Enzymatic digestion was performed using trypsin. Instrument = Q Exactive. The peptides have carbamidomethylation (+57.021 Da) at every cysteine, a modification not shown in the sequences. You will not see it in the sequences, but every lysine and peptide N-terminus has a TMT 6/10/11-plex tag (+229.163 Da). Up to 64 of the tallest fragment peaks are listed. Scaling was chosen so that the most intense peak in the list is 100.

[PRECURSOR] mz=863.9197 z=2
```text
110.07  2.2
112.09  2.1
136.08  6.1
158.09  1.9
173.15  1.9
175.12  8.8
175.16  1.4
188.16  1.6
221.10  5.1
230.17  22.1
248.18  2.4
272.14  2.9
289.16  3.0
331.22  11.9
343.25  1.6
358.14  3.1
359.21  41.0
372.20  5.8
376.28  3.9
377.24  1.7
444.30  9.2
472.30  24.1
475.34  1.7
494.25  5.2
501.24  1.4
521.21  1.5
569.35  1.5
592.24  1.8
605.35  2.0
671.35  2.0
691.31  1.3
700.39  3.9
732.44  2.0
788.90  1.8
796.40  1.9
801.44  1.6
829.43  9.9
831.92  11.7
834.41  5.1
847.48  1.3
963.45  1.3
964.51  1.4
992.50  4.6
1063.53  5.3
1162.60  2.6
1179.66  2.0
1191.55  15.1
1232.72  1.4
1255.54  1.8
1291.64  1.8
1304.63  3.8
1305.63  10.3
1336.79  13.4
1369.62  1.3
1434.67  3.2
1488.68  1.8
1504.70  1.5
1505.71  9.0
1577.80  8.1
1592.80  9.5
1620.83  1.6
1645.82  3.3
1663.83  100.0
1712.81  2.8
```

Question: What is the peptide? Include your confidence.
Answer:
1. ELPMEYAVEM[+15.9949]NR	secure, 99%

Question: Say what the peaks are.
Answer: 112.09 = imm. R-17, 136.08 = imm. Y, 158.09 = y1-17, 175.12 = y1, 230.17 = whole tag, 272.14 = y2-17, 289.16 = y2, 331.22 = a1, 358.14 = internal-PME, 359.21 = b1, 372.20 = y3-64, 444.30 = a2, 472.30 = b2, 501.24 = y4-64, 521.21 = internal-PMEY, 569.35 = b3, 592.24 = internal-PMEYA, 671.35 = y6-64, 691.31 = internal-PMEYAV, 700.39 = b4, 801.44 = a5, 829.43 = b5, 831.92 = parent-64^2, 834.41 = y7-64, 963.45 = y8-64, 992.50 = b6, 1063.53 = b7, 1162.60 = b8, 1191.55 = y10-64, 1255.54 = y10, 1291.64 = b9, 1304.63 = y11-64

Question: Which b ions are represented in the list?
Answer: b1, b2, b3, b4, b5, b6, b7, b8 and b9.

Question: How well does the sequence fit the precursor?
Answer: Calc. m/z 863.9207, error -1.2 ppm.

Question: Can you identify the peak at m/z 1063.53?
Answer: The peak at m/z 1063.53 comes from b7, that is, the first 7 residues (ELPMEYA), charge 1+.